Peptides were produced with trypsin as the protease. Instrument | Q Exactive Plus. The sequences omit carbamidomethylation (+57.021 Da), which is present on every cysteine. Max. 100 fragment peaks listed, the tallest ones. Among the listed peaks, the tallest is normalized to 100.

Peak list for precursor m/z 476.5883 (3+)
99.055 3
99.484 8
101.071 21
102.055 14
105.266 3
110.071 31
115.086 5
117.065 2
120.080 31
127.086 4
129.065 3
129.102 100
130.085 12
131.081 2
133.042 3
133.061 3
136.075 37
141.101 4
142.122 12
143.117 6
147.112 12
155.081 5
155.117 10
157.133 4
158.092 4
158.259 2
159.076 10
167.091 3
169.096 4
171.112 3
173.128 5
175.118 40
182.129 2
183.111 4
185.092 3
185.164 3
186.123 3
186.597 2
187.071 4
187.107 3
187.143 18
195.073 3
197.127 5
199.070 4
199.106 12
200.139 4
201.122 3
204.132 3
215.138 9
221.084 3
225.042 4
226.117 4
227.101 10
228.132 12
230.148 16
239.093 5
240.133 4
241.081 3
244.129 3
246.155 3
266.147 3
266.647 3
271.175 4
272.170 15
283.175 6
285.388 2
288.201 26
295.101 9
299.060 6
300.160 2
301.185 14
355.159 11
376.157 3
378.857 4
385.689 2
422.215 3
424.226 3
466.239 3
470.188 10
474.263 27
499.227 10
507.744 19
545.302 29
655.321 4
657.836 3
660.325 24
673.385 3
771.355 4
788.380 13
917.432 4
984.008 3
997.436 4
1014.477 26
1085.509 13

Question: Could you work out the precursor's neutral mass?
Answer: Multiplying (m/z − 1.00728) by 3 gives a neutral mass of 1426.743 Da.

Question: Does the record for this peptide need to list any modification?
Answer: No modification to report.

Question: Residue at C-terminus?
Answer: Residue: arginine (R).

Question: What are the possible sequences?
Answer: ITKAPEQDAGELR
Conf.: very high, 99%
Not ruled out: n/a

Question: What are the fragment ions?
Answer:
101.07,Imm-Q
102.06,Imm-E
158.09,y1-NH3
175.12,y1
187.14,a2
197.13,b2-H2O
215.14,b2
271.18,y2-NH3
283.18,TKA-H2O internal
288.20,y2
301.19,TKA internal
355.16,PEQ internal
385.69,y7-H2O(2+)
470.19,PEQD internal
474.26,y4
499.23,y9-NH3(2+)
507.74,y9(2+)
545.30,y5
657.84,y12(2+)
660.33,y6
771.36,y7-NH3
788.38,y7
917.43,y8
1014.48,y9
1085.51,y10

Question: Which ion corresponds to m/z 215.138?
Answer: That's b2 at m/z 215.138, in other words the first 2 residues (IT), charge 1+.

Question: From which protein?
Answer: C2 domain-containing protein (PHATRDRAFT_8678, B7FQ42), residues 72 to 84.